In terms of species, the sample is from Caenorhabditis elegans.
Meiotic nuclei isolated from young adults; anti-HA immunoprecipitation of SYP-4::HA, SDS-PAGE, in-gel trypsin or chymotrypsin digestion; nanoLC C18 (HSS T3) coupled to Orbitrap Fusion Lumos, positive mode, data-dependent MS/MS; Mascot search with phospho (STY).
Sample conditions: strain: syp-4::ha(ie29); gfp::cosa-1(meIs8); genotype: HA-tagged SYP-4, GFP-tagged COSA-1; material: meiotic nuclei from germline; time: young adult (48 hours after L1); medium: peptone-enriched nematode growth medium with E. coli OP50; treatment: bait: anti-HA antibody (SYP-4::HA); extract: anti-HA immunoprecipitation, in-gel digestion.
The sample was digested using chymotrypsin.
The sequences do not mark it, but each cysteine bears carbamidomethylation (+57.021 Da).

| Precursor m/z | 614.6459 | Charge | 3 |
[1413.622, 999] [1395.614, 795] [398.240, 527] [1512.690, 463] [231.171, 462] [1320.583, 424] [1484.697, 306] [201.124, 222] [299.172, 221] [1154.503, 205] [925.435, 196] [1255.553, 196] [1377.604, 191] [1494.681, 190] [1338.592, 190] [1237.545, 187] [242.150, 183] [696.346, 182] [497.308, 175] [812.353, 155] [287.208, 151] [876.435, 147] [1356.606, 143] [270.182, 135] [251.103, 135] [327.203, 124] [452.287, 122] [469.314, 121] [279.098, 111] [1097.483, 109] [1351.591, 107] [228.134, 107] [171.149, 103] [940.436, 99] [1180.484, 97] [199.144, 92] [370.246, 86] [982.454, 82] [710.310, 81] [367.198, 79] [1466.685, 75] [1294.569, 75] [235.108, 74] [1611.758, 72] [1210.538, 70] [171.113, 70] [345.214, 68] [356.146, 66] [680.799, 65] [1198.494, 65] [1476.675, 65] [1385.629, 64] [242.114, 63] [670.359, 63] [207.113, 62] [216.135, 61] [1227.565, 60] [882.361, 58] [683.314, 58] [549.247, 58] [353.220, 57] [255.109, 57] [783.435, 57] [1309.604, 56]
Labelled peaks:
mz,ion
171.113,IG internal
171.149,VV-CO internal
199.144,VV internal
207.113,b4-H2O++
216.135,b2
231.171,y2
549.247,b10++
683.314,b6
812.353,b7
925.435,b8
982.454,b9
1097.483,b10
1154.503,b11
1227.565,a12
1237.545,b12-H2O
1255.553,b12
1338.592,b13-H2O
1356.606,b13
1385.629,a14
1395.614,b14-H2O
1413.622,b14
1484.697,a15
1494.681,b15-H2O
1512.690,b15
1611.758,b16
First choice: SKSQDHEIGDGTTGVVVL, 0.99
Modifications: none
Elemental formula: C77H128N22O30
Precursor mass error: -0.4 ppm
Share of listed intensity explained: 53%
Backbone bonds with an ion: 12 of 17
Source protein: T-complex protein 1 subunit epsilon (cct-5, P47209)
Protein positions: 96-113
Species: Caenorhabditis elegans
Measured neutral mass: 1840.916 Da